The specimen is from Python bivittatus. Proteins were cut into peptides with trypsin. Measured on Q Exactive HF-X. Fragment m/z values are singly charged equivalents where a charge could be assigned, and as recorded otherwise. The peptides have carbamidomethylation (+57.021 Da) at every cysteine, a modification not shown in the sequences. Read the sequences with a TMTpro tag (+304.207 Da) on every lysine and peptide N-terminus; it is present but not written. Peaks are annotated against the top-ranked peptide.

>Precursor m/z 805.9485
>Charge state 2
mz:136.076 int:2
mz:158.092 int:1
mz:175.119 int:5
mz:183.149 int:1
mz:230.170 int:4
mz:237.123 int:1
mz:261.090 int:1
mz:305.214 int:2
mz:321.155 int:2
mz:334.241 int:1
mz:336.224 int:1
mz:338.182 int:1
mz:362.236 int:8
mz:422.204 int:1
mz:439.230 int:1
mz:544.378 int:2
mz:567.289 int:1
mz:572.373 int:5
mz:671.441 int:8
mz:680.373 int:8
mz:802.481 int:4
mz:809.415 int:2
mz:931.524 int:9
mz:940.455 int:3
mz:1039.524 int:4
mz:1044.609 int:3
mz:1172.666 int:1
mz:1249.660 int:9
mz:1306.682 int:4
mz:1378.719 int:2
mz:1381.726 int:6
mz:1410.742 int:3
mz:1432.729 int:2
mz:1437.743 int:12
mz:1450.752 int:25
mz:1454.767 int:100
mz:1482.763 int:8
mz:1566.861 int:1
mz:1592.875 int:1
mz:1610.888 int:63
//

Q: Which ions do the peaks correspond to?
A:
175.119	y1 +R
338.182	y2 +Y
439.230	y3 +T
567.289	y4 +Q
680.373	y5 +L
809.415	y6 +E
940.455	y7 +M
1039.524	y8 +V
1249.660	y10 +PI
362.236	b1 +G
572.373	b3 +PI
671.441	b4 +V
802.481	b5 +M
931.524	b6 +E
1044.609	b7 +L
1172.666	b8 +Q
158.092	y1-NH3
321.155	y2-NH3
422.204	y3-NH3
334.241	a1
544.378	a3
1610.888	precursor
136.076	immonium Y
305.214	whole tag

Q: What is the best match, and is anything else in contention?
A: GPIVMELQTYR
Confidence: 99%
Competing matches: -

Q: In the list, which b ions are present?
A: b1, b3, b4, b5, b6, b7 and b8.

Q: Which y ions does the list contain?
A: y1, y2, y3, y4, y5, y6, y7, y8 and y10.